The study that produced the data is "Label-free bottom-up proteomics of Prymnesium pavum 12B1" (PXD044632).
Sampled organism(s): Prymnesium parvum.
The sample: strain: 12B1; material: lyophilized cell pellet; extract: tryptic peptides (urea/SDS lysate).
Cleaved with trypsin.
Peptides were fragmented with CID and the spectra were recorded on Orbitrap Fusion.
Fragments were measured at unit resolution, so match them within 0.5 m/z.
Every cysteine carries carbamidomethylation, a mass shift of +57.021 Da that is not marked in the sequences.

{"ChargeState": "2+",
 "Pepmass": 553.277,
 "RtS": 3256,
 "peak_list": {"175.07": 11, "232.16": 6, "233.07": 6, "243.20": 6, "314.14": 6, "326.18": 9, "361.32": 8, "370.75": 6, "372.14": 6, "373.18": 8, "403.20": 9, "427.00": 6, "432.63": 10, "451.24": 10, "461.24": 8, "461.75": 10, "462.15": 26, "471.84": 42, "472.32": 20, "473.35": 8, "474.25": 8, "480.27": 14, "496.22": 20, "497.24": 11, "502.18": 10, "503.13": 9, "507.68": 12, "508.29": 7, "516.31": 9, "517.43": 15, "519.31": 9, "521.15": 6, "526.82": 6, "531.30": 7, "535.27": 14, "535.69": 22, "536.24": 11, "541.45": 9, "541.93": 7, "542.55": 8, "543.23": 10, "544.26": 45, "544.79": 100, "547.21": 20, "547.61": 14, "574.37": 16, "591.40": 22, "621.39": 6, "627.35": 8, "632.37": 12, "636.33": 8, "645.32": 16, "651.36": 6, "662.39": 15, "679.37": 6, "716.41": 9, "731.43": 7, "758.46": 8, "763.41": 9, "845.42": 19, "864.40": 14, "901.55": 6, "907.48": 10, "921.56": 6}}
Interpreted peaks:
- y1, 175.07
- y3, 373.18
- y4, 502.18
- y6, 716.41
- y7, 845.42
- y8²⁺, 471.84
- b2-H2O, 243.20
- b3-H2O, 372.14
- precursor-H2O²⁺, 544.26
Match: YPEDVEVVR
Confidence in the match: 90%
Other candidates: nothing close
PTMs: none
Molecular formula: C49H76N12O17
Theoretical neutral mass: 1104.5451 Da
Bond coverage: 6 of 8
From protein: AB hydrolase-1 domain-containing protein (AB1Y20_018574, A0AB34JPJ9)
Residues: 233-241
Precursor neutral mass: 1104.539 Da